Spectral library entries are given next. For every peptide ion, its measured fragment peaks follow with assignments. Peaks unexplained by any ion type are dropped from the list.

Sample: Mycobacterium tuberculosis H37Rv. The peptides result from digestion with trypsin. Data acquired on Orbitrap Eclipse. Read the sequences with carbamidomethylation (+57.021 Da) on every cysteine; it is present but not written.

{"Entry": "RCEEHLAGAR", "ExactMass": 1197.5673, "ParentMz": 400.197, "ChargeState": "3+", "Mz": [110.071, 158.092, 175.119, 356.646, 357.190, 374.216, 418.189, 446.183, 487.300, 547.233, 575.227, 684.289, 712.286], "height": [999, 234, 637, 324, 248, 921, 280, 352, 500, 477, 903, 225, 459], "ion": ["H immonium", "y1-NH3", "y1", "b5(2+)", "y4-NH3", "y4", "a3", "b3", "y5", "a4", "b4", "a5", "b5"]}
Assignment confidence: 99%

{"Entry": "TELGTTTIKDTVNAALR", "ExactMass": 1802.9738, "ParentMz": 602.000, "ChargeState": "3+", "Mz": [175.119, 203.103, 231.098, 485.280, 494.286, 544.321, 651.875, 702.397, 721.904, 730.909, 744.438, 787.450, 859.463, 987.559, 1100.643], "height": [186, 669, 627, 250, 116, 214, 145, 127, 121, 669, 136, 999, 388, 501, 167], "ion": ["y1", "a2", "b2", "y9-H2O(2+)", "y9(2+)", "y5", "y12(2+)", "y13(2+)", "y14-H2O(2+)", "y14(2+)", "y7", "y15(2+)", "y8", "y9", "y10"]}
Assignment confidence: 99%

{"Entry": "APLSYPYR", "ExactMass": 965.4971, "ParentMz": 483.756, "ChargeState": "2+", "Mz": [136.076, 141.102, 158.092, 169.097, 173.128, 175.119, 183.149, 201.124, 211.144, 233.129, 261.124, 280.166, 282.181, 298.177, 351.201, 418.209, 435.235, 439.232, 448.237, 581.273, 598.300, 685.330, 798.414, 895.465], "height": [155, 221, 30, 126, 51, 177, 270, 61, 85, 26, 29, 27, 38, 47, 24, 177, 256, 58, 134, 27, 178, 999, 715, 85], "ion": ["Y immonium", "a2", "y1-NH3", "b2", "int(LS-CO)", "y1", "int(PL-CO)", "int(LS)", "int(PL)", "int(YP-CO)", "int(YP)", "int(PLS-H2O)", "b3", "int(PLS)", "b4-H2O", "y3-NH3", "y3", "y7-H2O(2+)", "y7(2+)", "y4-NH3", "y4", "y5", "y6", "y7"]}
Assignment confidence: 99%

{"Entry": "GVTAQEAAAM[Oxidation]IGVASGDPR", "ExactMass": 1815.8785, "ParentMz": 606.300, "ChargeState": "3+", "Mz": [129.102, 143.118, 157.097, 159.077, 171.114, 175.119, 201.124, 228.136, 240.134, 255.145, 258.145, 272.172, 311.175, 444.220, 501.233, 531.253, 602.293, 701.356, 710.344, 758.382, 771.383, 799.396, 871.468, 946.438, 1018.495], "height": [190, 43, 47, 34, 33, 122, 35, 36, 78, 55, 48, 999, 53, 53, 34, 82, 231, 67, 38, 196, 503, 82, 75, 78, 39], "ion": ["a2", "int(IG-CO)", "b2", "int(AS)", "int(IG)", "y1", "int(VT)", "int(GVA)", "b3-H2O", "y2-NH3", "b3", "y2", "b4-H2O", "y4", "y10-NH3(2+)", "y5", "y6", "y7", "b8-H2O", "y8", "y16-H2O(2+)", "b9", "y9", "b10", "y10"]}
Assignment confidence: 99%

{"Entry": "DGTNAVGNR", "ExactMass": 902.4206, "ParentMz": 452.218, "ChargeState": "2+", "Mz": [175.119, 256.093, 346.185, 445.254, 516.293, 630.334], "height": [420, 165, 999, 647, 631, 583], "ion": ["y1", "b3-H2O", "y3", "y4", "y5", "y6"]}
Assignment confidence: 99%